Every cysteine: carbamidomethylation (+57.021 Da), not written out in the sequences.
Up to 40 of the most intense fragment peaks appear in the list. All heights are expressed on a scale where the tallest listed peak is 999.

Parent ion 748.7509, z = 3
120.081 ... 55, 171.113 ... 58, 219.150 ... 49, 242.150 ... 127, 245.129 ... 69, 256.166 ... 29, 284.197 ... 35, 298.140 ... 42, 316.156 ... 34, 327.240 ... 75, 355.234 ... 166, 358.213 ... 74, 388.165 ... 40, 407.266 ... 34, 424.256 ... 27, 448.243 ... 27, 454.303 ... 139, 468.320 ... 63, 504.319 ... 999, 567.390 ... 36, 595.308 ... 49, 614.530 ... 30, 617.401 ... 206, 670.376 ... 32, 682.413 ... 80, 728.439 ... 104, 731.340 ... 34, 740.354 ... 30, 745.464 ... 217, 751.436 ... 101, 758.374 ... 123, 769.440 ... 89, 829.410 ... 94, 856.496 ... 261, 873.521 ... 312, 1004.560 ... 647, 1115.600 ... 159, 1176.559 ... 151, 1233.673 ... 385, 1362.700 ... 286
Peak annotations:
407.266: y3+
504.319: y4+
617.401: y5+
745.464: y6+
873.521: y7+
1004.560: y8+
1233.673: y10+
1362.700: y11+
171.113: b2+
242.150: b3+
355.234: b4+
454.303: b5+
567.390: b6+
682.413: b7+
769.440: b8+
728.439: y6-NH3+
856.496: y7-NH3+
1115.600: y9-NH3+
751.436: b8-H2O+
327.240: a4+
245.129: int. PF
256.166: int. AAL
284.197: int. ALV
358.213: int. LPF
388.165: int. QMQ
120.081: immonium F
Peptide: VAALVLDSIETQMQQLPFLK (0.99)
Modified residues: none; Precursor mass error: +3.3 ppm; Explained intensity: 86%; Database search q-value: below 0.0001; Neutral mass: 2243.231 Da

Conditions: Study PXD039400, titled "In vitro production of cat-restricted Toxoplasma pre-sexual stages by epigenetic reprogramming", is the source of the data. The study's record names Homo sapiens and Toxoplasma gondii RH. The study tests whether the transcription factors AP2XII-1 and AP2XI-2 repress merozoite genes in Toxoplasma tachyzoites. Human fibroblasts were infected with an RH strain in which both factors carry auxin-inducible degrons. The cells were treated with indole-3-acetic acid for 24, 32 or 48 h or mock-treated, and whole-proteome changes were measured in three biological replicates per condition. Recorded for this sample: strain: RH AP2XII-1 mAID / AP2XI-2 mAID; material: infected human foreskin fibroblast cells; genotype: AP2XII-1 and AP2XI-2 conditional double knockdown (auxin-inducible degron); treatment: indole-3-acetic acid (AP2 depletion); time: 48 h; medium: DMEM with 10% fetal bovine serum. Peptides were produced with trypsin as the protease. Source instrument: Q Exactive HF.